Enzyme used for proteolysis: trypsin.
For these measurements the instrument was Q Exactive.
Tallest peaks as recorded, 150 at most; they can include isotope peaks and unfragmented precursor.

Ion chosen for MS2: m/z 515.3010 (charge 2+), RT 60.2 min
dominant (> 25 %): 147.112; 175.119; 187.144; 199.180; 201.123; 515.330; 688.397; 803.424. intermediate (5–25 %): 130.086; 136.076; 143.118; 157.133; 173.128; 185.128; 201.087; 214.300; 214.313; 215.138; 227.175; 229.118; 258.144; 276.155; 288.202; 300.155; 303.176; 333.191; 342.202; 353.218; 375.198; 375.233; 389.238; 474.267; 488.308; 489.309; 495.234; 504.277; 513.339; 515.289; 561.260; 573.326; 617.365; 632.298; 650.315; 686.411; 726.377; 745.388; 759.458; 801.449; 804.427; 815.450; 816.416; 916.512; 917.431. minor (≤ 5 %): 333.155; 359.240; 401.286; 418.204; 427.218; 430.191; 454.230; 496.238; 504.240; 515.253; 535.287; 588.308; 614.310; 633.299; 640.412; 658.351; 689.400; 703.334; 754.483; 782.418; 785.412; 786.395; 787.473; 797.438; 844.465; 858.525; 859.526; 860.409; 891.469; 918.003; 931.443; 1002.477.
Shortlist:
#1 IIN[Deamidated]ALESIR: secure, 99%
Formula: C45H80N12O15
Theoretical neutral mass: 1028.5866 Da
Precursor mass error: +0.8 ppm
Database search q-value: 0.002
Observed mass: 1028.587 Da
Identified fragments: y1 at 175.119, a2 at 199.180, b2 at 227.175, y2 at 288.202, internal IN[Deamidated]A at 300.155, b3 at 342.202, y3 at 375.233, y4 at 504.277, y5 at 617.365, y6 at 688.397, y6 13C at 689.400, y7-H2O at 785.412, y7-NH3 at 786.395, y7 at 803.424, y7 13C at 804.427, y8 at 916.512